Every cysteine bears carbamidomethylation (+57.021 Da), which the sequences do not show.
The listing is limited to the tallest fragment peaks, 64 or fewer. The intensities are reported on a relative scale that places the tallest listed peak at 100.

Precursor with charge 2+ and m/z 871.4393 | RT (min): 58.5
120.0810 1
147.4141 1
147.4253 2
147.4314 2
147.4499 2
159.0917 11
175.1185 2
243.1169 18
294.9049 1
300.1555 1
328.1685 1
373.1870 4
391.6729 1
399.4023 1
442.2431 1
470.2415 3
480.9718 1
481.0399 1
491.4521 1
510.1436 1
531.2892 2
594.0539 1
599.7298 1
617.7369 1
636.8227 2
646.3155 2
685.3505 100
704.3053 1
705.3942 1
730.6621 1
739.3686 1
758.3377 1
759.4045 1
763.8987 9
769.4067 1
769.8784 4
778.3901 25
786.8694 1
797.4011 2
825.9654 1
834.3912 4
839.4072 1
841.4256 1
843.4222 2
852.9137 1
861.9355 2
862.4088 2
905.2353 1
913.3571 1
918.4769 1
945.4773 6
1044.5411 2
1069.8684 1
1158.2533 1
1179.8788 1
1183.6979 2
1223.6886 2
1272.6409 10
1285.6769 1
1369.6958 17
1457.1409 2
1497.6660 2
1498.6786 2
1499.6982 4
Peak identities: y1 (175.1185), y4 (531.2892), y5 (646.3155), y6 (759.4045), y7 (945.4773), y8 (1044.5411), y10 (1272.6409), y10 2+ (636.8227), y11 (1369.6958), y11 2+ (685.3505), y12 2+ (778.3901), b3 (373.1870), b4 (470.2415), b7 (797.4011), y12-NH3 2+ (769.8784), a4 (442.2431), a7 (769.4067), internal-PMV (328.1685), imm. W (159.0917)
First choice: SVWPPMVWLDLQDR (confidence 0.99)
PTMs: none
Molecular formula: C81H120N20O21S
Bond coverage: 9 of 13
Residues the ladder does not order: S1-V2, P5-M6, L11-D13

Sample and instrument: Sample details: run type: standard. The experiment used HCD for fragmentation. Material: synthetic peptides.